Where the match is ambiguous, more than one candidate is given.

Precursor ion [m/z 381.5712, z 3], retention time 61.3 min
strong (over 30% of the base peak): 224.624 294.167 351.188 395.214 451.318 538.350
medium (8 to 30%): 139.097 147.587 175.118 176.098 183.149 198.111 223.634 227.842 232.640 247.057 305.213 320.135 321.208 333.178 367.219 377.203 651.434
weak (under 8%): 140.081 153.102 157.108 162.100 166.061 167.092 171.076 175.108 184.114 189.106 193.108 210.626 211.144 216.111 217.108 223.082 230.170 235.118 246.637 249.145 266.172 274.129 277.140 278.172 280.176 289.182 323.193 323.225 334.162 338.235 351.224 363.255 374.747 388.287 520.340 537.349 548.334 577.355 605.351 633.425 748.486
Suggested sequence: RHTPLSK[TMTpro]
Certainty: 0.95
Next best: none
Molecular formula: C44[13C]7H88N14[15N]2O13
Calculated mass: 1141.6892 Da
Error: +2.2 ppm
Share of listed intensity explained: 50%
Cleavages seen: 5 of 6
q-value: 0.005
Observed mass: 1141.692 Da
Residues the ladder does not order: R1-H2
Fragment assignments:
- y1, 451.318
- y2, 538.350
- y3, 651.434
- y4, 748.486
- y4 2+, 374.747
- b2, 294.167
- b2 2+, 147.587
- b3, 395.214
- b3 2+, 198.111
- b4 2+, 246.637
- b5, 605.351
- y2-H2O, 520.340
- y3-H2O, 633.425
- b2-NH3, 277.140
- b3-H2O, 377.203
- b3-H2O 2+, 189.106
- a2, 266.172
- a3, 367.219
- a5, 577.355
- internal PL-CO, 183.149
- internal PL, 211.144
- whole tag, 305.213

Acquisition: The specimen is from Homo sapiens. The peptides result from digestion with trypsin. Fragmented using HCD.